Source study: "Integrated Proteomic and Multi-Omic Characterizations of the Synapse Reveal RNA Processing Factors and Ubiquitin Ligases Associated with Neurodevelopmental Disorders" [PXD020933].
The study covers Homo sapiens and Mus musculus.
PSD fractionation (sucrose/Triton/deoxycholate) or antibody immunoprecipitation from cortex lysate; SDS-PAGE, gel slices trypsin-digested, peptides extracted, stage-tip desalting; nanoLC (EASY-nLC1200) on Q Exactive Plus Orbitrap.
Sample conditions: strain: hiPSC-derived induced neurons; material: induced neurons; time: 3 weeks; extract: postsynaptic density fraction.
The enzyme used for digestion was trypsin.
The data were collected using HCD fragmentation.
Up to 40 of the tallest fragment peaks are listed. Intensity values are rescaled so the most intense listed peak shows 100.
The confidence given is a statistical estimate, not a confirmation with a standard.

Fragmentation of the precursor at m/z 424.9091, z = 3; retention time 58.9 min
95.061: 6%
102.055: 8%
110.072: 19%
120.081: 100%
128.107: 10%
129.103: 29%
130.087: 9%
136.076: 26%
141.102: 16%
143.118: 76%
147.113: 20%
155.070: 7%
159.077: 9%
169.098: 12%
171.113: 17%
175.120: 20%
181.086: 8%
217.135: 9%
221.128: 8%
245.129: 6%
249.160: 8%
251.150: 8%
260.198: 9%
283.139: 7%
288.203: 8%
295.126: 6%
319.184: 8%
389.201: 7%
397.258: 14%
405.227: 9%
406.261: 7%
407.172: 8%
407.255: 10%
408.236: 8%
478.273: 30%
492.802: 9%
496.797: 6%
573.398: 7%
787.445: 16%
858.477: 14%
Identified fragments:
* 147.113 = y1
* 260.198 = y2
* 397.258 = y3
* 787.445 = y6
* 858.477 = y7
* 478.273 = y8 2+
* 319.184 = y8 3+
* 171.113 = b2
* 129.103 = y1-H2O
* 130.087 = y1-NH3
* 143.118 = a2
* 141.102 = internal PA-CO
* 169.098 = internal PA
* 217.135 = internal FP-CO
* 245.129 = internal FP
* 251.150 = internal IH
* 283.139 = internal PAN
* 110.072 = immonium H
* 120.081 = immonium F
* 136.076 = immonium Y
Peptide: GIFPANYIHLK, low, 50% or GLFPANYIHLK, low, 50%